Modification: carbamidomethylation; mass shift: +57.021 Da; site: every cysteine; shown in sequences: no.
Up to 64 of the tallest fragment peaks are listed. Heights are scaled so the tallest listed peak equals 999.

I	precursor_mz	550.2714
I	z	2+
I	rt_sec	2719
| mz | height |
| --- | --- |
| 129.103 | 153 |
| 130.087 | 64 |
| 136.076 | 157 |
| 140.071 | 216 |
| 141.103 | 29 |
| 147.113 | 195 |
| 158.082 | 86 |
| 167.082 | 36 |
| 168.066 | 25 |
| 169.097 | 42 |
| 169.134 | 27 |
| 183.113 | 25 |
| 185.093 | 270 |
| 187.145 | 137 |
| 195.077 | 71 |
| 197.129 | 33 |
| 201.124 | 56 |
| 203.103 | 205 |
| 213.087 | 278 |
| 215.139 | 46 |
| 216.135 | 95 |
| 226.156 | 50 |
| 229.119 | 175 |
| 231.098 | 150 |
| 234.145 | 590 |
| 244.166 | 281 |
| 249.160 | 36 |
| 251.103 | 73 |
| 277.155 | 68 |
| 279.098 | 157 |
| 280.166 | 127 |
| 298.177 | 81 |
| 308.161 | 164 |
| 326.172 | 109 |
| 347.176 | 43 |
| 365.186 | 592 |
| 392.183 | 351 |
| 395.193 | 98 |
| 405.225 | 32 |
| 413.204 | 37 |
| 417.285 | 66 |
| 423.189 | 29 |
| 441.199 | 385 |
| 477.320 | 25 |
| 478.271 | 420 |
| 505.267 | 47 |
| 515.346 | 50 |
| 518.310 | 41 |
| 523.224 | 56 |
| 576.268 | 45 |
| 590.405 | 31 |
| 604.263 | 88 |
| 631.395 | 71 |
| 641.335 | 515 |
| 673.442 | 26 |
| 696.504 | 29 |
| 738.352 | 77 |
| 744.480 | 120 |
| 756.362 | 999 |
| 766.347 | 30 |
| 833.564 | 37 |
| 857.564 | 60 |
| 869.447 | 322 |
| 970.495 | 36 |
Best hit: ETIDYLMSK [99%]
Theoretical neutral mass: 1098.5267 Da
Share of listed intensity explained: 74%
Backbone bonds with an ion: 8 of 8
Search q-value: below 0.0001
Source protein: Pyruvate-ferredoxin/flavodoxin oxidoreductase (por, A0AA86AQI5)
Location: 285-293
Species: Sulfurospirillum multivorans
Neutral mass: 1098.528 Da
Order not fixed by the main ion series: none
Peak assignments: y1-H2O 129.10 | y1-NH3 130.09 | immonium Y 136.08 | y1 147.11 | TI-CO internal 187.15 | TI-H2O internal 197.13 | ID-CO internal 201.12 | a2 203.10 | b2-H2O 213.09 | TI internal 215.14 | y2-H2O 216.14 | ID internal 229.12 | b2 231.10 | y2 234.15 | YL-CO internal 249.16 | DY-CO internal 251.10 | YL internal 277.16 | DY internal 279.10 | b3-H2O 326.17 | y3-H2O 347.18 | y3 365.19 | IDY internal 392.18 | b4-H2O 441.20 | y4 478.27 | IDYL internal 505.27 | DYLM internal 523.22 | b5-H2O 604.26 | y5 641.34 | y6-H2O 738.35 | y6 756.36 | y7 869.45 | y8 970.50

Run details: Species in the dataset: Sulfurospirillum multivorans and Sulfurospirillum cavolei NBRC 109482. The proteins had been digested by trypsin. Spectra from Orbitrap Fusion, fragmentation method HCD.